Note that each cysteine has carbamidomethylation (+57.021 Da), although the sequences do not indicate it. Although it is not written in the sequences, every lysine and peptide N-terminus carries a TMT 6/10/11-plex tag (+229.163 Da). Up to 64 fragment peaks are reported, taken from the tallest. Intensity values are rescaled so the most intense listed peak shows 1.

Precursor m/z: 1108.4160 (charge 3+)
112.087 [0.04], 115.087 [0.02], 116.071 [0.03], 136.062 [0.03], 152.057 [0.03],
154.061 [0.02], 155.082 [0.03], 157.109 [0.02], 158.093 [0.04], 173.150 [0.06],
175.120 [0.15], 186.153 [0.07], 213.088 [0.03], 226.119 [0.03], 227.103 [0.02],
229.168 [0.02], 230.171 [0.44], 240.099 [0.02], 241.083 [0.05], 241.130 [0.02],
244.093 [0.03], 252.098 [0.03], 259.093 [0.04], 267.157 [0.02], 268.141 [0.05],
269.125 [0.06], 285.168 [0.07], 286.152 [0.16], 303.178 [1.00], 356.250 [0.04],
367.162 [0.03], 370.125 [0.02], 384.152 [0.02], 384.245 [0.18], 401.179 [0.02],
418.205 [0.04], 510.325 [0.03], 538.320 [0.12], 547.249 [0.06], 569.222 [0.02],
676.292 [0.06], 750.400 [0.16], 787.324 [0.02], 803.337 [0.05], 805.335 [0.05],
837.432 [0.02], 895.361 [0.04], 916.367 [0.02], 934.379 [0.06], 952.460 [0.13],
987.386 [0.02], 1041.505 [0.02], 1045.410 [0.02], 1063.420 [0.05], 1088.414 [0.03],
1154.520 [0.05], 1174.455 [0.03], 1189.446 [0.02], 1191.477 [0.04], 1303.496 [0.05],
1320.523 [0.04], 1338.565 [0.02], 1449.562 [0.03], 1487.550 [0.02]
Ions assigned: 112.09 = imm(R-NH3) | 155.08 = internal-GP | 157.11 = y1-H2O | 158.09 = y1-NH3 | 175.12 = y1 | 213.09 = internal-PD | 230.17 = tag ion | 241.08 = internal-EE-H2O | 244.09 = internal-DQ | 259.09 = internal-EE | 285.17 = y2-H2O | 286.15 = y2-NH3 | 303.18 = y2 | 356.25 = a2 | 367.16 = internal-PGPD | 384.25 = b2 | 401.18 = y3-NH3 | 418.21 = y3 | 510.33 = a4 | 538.32 = b4 | 547.25 = y4 | 569.22 = internal-PGPDSD | 676.29 = y5 | 750.40 = b6 | 787.32 = y6-H2O | 803.34 = y12 2+ | 805.34 = y6 | 837.43 = b7 | 895.36 = y14-H3PO4 2+ | 916.37 = y7-H2O | 934.38 = y7 | 952.46 = b8 | 1045.41 = y8-H2O | 1063.42 = y8 | 1154.52 = b10 | 1174.46 = y9-NH3 | 1191.48 = y9 | 1303.50 = b11-H2O | 1320.52 = y10 | 1338.57 = b12-H3PO4 | 1449.56 = y11
Top hit: PGPGPDSDSDS[+79.9663]DS[+79.9663]DREEQEEEEEDQR
Assignment confidence: high, 95%
Chemical formula: C120[13C]4H190N35[15N]O67P2 | Matched intensity: 84% | Backbone bonds with an ion: 18 of 25 | Measured neutral mass: 3322.226 Da | Order not shown by the fragments: P1-G2, P3-G4, P5-D6, S9-D10, S11-D14

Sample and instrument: The sample was taken from Mus musculus. Experimental condition: strain: C57BL/6J; material: pancreatic islets.